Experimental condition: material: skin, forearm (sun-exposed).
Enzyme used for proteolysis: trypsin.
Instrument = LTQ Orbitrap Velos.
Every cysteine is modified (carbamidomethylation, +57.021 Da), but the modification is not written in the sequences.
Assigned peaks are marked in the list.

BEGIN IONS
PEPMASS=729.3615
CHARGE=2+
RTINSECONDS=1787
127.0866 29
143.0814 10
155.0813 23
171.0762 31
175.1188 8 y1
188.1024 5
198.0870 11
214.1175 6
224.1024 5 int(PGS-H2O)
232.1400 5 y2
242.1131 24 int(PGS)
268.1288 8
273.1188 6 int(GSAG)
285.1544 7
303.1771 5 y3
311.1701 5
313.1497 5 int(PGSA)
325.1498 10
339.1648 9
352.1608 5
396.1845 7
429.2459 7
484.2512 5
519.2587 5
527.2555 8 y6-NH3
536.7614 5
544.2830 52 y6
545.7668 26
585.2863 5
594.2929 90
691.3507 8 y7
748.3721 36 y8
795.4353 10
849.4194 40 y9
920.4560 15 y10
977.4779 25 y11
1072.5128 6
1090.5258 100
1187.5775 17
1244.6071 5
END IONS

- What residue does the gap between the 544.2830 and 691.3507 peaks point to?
  The gap comes to 147.0677. The residue that fits is phenylalanine (F), residue mass 147.0684.

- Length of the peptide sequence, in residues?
  The peptide is 16 residues long.

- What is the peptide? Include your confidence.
  - TQGPPGATGFPGSAGR (99%)

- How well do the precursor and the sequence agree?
  Calculated m/z: 729.3602; error: +1.8 ppm.

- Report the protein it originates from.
  Collagen alpha-2(V) chain (COL5A2, P05997), residues 901 to 916.

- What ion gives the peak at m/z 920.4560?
  That peak, m/z 920.4560, is y10: the last 10 residues (ATGFPGSAGR), charge 1+.